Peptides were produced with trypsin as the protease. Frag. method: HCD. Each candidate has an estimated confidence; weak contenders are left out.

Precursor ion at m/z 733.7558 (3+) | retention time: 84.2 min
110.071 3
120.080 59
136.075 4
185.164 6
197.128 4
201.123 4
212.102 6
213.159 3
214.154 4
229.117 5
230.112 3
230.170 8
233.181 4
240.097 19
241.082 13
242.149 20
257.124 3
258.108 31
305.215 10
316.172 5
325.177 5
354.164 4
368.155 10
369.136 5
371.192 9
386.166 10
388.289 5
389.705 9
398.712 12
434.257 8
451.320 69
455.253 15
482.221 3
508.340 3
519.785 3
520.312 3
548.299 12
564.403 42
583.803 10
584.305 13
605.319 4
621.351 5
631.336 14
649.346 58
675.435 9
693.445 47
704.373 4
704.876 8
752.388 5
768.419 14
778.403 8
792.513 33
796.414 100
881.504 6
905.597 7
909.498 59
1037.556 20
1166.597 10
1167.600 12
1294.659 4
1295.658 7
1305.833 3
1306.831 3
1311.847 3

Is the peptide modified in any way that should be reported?
Yes, a TMTpro tag on the N-terminus and a TMTpro tag on K13.

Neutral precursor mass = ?
Neutral mass: 2198.246 Da; formula: (m/z − 1.00728) × 3.

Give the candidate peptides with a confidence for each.
[+304.2071]-ENTFLQEQLVELK[+304.2071], almost certain, 99%

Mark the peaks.
b4 at 796.414; y1 at 451.320; imm(F) at 120.080; b5 at 909.498; b3 at 649.346; y3 at 693.445; y2 at 564.403; y4 at 792.513; QE internal at 258.108; LQ internal at 242.149; b6 at 1037.556; QE-18 internal at 240.097; a4 at 768.419; b3-18 at 631.336; b7 13C at 1167.600; b2 at 548.299; QEQ-18 internal at 368.155; QEQ internal at 386.166; whole tag at 305.215; b7 at 1166.597; y3-18 at 675.435; LQE internal at 371.192; b1 at 434.257; b4-18 at 778.403; y5 at 905.597; a5 at 881.504; LV-28 internal at 185.164; a3 at 621.351; VE internal at 229.117; VE-28 internal at 201.123; LQ-28 internal at 214.154; b8 at 1294.659; QE-28 internal at 230.112; LV internal at 213.159

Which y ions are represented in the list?
y1, y2, y3, y4 and y5.

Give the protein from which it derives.
Golgin subfamily A member 4 (GOLGA4, Q13439), residues 1149 to 1161.